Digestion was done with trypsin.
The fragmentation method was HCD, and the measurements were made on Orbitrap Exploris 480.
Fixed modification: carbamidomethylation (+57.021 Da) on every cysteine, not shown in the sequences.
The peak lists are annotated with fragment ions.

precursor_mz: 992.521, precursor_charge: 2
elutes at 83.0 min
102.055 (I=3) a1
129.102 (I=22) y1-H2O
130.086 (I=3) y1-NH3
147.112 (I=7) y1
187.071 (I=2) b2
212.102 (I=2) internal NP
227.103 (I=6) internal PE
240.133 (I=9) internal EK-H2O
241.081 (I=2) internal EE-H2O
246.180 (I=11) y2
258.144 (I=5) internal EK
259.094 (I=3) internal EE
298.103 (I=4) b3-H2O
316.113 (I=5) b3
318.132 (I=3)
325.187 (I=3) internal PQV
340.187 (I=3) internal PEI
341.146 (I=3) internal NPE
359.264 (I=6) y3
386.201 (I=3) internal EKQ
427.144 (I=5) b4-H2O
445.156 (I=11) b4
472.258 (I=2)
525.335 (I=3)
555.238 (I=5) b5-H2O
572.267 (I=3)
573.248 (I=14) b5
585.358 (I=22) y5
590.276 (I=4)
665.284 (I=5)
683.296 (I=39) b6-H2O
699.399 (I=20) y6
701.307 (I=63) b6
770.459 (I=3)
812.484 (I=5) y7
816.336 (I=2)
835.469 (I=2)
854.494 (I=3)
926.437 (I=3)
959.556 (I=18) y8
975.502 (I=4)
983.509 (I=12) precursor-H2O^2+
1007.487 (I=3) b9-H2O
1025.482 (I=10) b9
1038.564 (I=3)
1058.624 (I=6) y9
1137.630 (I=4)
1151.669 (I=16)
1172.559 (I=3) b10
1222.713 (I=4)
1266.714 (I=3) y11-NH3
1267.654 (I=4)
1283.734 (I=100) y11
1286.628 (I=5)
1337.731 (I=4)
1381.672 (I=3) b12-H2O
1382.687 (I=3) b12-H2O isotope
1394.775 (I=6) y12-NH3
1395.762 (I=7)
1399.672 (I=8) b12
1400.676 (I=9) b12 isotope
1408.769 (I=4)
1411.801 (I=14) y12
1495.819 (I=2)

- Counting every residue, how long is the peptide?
  It has 17 residues.

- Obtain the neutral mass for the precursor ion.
  It comes to 1983.027 Da, via (m/z − 1.00728) × 2.

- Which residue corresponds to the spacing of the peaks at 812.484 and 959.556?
  Delta = 147.072; match: phenylalanine (F) (residue mass 147.068).

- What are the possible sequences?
  EGEEKQPQVFINPEIVK (confidence 99%)

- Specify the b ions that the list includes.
  b2, b3, b4, b5, b6, b9, b10 and b12.

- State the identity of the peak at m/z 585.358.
  The signal at m/z 585.358 corresponds to y5, namely the last 5 residues (PEIVK), charge 1+.

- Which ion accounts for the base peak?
  m/z 1283.734 corresponds to y11, i.e. the last 11 residues (PQVFINPEIVK), charge 1+.